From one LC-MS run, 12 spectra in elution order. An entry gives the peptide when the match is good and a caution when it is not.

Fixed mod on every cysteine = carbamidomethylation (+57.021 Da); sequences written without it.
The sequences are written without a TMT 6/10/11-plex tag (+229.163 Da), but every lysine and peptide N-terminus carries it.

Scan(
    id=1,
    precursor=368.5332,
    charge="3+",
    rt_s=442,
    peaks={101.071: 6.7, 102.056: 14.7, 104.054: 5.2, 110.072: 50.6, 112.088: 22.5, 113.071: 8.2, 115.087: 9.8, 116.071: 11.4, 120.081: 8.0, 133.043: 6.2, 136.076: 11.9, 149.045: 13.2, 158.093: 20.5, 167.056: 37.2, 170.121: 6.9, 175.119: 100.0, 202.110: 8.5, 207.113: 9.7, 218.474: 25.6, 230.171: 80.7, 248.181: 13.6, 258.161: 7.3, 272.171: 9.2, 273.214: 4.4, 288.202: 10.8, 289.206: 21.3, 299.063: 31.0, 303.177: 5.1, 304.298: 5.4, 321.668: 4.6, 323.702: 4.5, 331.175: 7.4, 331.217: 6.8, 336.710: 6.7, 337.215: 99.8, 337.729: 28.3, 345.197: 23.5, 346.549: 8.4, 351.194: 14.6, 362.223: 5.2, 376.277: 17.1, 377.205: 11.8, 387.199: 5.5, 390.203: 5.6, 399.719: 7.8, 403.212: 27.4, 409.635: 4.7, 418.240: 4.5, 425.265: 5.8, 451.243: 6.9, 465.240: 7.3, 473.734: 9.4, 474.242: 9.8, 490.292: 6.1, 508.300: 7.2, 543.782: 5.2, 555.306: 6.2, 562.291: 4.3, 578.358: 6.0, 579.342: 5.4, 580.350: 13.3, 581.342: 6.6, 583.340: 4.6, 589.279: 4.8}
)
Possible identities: no peptide assigned

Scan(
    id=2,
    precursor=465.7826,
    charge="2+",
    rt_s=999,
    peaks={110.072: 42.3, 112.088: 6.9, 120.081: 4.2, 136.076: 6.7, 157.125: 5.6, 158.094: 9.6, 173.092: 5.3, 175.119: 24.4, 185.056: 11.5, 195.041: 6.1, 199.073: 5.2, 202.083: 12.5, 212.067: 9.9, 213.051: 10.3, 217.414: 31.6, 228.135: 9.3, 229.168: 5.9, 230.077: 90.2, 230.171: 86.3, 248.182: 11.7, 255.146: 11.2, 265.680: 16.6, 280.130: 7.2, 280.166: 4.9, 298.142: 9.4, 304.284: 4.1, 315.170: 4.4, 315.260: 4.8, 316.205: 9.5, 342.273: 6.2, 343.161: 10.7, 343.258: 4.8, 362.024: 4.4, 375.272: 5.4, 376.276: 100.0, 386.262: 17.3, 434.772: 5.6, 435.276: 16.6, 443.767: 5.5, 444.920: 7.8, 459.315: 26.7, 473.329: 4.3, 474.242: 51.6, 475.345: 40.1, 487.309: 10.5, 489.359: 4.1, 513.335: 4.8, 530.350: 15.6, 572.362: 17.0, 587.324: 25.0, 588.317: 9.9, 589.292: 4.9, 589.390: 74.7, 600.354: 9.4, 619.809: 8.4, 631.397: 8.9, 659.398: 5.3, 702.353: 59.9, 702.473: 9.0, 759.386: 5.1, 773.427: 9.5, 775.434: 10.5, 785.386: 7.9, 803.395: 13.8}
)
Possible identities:
- LGSATPR (55%)
Assigned peaks: {"tag ion": 230.171, "a3": 459.315, "y1": 175.119, "y2-NH3": 255.146, "b3": 487.309, "y6": 588.317, "y1-NH3": 158.094, "Imm-R-NH3": 112.088, "b5": 659.398, "b1": 343.258, "a1": 315.260}

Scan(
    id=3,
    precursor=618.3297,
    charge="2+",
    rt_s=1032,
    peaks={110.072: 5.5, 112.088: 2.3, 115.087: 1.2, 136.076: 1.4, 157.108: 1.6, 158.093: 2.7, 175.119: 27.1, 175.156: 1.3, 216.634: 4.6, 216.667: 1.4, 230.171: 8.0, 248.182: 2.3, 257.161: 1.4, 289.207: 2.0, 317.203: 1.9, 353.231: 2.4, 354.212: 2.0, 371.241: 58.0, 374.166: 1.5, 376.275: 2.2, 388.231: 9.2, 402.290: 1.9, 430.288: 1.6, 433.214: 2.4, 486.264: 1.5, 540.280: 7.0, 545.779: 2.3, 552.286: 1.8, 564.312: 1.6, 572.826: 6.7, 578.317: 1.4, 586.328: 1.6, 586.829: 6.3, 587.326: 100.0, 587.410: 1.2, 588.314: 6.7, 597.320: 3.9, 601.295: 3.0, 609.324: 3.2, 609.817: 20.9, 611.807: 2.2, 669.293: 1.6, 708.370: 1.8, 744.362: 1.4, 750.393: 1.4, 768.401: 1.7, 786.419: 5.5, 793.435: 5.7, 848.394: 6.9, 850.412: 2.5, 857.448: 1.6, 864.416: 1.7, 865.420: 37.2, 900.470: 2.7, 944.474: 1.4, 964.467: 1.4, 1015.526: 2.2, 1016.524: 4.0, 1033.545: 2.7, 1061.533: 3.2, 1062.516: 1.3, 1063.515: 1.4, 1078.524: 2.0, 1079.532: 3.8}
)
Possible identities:
- FGCRDPVR (30%)
Assigned peaks: {"y3": 371.241, "b5": 865.420, "y1": 175.119, "prec-NH3^2": 609.817, "tag ion": 230.171, "b5-NH3": 848.394, "b7": 1061.533, "prec-H2O^2": 609.324, "y1-NH3": 158.093, "a7": 1033.545, "b5^2": 433.214, "y3-H2O": 353.231, "Imm-R-NH3": 112.088, "y3-NH3": 354.212, "y1-H2O": 157.108, "y4": 486.264, "b4": 750.393, "y2-NH3": 257.161}

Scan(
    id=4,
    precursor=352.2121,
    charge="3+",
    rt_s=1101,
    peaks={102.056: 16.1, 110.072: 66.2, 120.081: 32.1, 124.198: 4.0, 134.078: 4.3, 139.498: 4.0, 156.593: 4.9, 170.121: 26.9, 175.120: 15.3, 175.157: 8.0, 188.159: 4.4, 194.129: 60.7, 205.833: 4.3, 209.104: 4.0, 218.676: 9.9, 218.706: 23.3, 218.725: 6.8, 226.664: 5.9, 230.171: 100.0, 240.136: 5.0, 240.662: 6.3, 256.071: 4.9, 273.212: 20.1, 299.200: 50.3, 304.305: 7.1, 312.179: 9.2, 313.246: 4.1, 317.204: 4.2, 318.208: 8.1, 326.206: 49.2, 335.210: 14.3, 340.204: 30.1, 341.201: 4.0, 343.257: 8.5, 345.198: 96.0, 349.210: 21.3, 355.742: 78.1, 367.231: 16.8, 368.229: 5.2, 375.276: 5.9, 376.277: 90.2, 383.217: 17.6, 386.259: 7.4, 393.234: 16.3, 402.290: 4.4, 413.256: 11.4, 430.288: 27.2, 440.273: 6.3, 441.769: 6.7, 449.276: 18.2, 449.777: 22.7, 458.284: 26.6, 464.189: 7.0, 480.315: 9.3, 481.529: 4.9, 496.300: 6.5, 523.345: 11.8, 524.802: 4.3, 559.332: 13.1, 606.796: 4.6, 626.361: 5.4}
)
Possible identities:
- SIELAHR (75%)
Assigned peaks: {"tag ion": 230.171, "Imm-H": 110.072, "b2": 430.288, "y3": 383.217, "Imm-E": 102.056, "y1": 175.120, "b3": 559.332, "y2": 312.179, "y4": 496.300, "y2^2": 156.593, "a2": 402.290, "b1": 317.204}

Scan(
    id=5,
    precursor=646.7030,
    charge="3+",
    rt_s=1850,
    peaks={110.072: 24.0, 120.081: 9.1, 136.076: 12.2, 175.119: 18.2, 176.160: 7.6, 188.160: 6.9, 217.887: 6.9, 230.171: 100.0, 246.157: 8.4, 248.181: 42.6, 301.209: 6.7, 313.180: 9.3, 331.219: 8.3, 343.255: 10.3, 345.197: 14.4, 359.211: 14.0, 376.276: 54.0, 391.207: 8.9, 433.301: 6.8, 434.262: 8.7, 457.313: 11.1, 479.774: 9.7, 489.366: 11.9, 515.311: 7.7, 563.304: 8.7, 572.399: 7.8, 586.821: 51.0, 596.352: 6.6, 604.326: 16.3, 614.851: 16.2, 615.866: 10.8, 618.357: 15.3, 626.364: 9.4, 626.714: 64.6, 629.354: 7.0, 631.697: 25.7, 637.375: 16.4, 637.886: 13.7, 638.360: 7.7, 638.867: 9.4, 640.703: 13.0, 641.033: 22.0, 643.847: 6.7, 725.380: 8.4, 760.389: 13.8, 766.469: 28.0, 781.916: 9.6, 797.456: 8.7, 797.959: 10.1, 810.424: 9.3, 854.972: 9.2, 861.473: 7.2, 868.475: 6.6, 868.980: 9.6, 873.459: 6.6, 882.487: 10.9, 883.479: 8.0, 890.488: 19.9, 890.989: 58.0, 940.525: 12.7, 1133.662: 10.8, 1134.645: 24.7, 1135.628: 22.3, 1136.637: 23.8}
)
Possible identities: unassigned

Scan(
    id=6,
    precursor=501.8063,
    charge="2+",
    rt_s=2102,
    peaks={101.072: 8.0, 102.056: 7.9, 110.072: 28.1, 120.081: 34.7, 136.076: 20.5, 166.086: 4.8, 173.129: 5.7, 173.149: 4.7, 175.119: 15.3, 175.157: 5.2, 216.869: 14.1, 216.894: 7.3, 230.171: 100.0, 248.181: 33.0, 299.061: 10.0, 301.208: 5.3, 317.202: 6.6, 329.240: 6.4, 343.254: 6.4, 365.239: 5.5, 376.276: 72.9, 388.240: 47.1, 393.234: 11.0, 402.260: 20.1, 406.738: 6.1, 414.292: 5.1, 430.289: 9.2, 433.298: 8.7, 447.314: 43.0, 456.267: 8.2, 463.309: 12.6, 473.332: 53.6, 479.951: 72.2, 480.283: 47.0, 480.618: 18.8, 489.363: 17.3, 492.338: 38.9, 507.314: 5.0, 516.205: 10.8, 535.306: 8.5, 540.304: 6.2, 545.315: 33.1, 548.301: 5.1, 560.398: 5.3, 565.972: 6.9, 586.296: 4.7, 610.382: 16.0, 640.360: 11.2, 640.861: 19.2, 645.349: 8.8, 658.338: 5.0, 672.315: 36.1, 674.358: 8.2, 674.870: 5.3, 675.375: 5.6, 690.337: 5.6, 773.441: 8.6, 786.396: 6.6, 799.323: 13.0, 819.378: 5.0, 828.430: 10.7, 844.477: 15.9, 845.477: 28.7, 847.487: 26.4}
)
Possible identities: unknown

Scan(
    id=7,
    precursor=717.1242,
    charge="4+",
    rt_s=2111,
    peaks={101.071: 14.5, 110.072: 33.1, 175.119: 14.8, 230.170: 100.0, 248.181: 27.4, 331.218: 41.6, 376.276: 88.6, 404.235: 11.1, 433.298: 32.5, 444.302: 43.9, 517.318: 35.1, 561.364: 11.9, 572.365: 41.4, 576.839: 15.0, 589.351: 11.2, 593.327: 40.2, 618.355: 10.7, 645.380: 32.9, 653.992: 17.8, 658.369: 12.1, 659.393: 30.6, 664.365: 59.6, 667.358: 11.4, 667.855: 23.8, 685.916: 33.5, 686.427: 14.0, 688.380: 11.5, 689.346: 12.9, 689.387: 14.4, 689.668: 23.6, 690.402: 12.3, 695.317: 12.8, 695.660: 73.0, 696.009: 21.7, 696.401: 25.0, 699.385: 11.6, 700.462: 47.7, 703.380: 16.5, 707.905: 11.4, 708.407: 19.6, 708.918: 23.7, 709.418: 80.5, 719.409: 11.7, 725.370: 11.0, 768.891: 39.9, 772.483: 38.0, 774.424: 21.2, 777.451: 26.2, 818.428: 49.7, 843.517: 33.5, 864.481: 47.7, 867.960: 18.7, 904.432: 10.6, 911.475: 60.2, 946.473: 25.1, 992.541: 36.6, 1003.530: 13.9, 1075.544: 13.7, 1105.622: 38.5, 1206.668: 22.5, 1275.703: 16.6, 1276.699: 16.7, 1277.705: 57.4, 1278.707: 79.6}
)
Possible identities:
- SSIQENGVSVVSDKDEDSLAATR (90%)
Assigned peaks: {"tag ion": 230.170, "y15^2": 911.475, "y13^2": 818.428, "y12^2": 768.891, "b3": 517.318, "b4": 645.380, "y10^2": 667.855, "b5": 774.424, "y14^2": 867.960, "y1": 175.119, "Imm-Q": 101.071, "b2": 404.235, "y11^2": 725.370, "y6": 618.355}

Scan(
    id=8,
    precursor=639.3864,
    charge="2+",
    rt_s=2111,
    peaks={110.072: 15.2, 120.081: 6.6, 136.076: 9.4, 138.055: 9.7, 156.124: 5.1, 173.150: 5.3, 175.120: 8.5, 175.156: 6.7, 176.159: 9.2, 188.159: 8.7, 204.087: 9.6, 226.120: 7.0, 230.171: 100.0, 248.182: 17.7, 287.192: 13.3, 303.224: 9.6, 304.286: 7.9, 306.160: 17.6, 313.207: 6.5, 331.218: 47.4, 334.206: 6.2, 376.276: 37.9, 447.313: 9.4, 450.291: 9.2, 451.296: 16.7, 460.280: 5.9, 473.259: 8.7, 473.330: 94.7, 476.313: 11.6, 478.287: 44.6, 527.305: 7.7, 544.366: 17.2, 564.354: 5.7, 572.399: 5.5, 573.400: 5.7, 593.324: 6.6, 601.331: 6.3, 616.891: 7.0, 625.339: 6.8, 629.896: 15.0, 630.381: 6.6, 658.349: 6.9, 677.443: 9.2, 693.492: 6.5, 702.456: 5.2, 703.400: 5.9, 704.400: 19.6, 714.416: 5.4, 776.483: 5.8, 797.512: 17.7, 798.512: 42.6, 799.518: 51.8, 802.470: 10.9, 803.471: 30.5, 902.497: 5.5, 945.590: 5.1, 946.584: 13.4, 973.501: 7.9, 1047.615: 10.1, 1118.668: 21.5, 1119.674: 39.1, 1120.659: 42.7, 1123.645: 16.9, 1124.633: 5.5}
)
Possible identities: unidentified

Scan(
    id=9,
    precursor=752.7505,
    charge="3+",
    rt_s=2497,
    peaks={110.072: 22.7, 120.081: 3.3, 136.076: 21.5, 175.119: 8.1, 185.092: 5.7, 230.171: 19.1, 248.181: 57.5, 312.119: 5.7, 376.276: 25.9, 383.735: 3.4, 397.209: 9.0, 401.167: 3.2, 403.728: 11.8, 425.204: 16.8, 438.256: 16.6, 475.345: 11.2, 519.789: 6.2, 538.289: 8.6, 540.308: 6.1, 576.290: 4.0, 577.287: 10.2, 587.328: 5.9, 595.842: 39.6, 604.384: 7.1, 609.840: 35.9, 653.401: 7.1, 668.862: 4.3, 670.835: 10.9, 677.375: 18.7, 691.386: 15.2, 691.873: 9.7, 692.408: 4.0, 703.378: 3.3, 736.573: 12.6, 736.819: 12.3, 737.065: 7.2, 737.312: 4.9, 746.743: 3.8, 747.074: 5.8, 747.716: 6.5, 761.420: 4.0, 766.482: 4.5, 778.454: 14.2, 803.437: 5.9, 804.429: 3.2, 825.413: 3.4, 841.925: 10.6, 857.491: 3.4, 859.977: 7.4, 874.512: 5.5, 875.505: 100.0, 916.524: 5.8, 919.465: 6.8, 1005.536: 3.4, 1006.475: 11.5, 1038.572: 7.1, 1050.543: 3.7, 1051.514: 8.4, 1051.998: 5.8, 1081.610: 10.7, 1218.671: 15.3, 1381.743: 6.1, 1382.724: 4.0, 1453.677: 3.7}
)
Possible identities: no peptide assigned

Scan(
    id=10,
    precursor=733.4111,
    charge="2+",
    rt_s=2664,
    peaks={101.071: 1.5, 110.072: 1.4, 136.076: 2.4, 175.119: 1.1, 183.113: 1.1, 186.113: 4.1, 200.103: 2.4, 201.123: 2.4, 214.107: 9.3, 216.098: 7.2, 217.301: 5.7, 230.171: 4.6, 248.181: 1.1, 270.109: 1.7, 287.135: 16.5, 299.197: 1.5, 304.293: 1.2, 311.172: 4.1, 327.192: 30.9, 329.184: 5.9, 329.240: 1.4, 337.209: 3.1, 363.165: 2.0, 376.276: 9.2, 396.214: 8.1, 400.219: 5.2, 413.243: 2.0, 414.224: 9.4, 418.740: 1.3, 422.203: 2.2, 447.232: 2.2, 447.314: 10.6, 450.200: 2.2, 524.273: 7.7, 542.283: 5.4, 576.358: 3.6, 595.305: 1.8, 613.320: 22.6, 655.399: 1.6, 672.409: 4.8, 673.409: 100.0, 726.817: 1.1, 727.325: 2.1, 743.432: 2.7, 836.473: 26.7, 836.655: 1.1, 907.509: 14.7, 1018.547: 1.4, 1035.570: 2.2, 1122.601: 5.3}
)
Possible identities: unassigned

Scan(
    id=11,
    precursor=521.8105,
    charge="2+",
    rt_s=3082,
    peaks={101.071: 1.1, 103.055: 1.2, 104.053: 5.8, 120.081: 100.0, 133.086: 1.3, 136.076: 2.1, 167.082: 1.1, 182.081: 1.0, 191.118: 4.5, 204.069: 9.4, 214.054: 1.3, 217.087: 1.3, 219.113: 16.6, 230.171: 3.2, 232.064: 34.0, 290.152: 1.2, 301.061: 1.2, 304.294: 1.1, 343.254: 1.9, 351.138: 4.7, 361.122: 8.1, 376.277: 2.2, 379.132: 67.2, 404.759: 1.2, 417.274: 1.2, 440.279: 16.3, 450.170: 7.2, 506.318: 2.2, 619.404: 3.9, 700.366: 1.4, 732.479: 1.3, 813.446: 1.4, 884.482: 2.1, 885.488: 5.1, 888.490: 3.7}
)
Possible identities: unassigned

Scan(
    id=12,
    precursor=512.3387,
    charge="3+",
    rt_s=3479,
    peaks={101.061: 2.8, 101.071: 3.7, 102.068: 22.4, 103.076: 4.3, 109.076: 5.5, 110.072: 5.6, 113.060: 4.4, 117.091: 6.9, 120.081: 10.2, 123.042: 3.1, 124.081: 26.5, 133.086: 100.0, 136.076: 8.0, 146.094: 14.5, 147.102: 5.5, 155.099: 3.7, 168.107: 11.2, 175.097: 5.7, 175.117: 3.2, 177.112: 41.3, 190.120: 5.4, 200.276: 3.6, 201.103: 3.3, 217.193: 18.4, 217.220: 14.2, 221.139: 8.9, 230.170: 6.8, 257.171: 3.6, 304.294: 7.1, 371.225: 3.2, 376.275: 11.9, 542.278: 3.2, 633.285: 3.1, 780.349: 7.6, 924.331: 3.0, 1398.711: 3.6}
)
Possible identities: none found

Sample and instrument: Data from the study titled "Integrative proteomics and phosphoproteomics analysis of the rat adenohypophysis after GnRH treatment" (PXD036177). Sample origin: Rattus norvegicus. Protein digestion was performed with trypsin. Instrument: Q Exactive HF (fragmentation by HCD).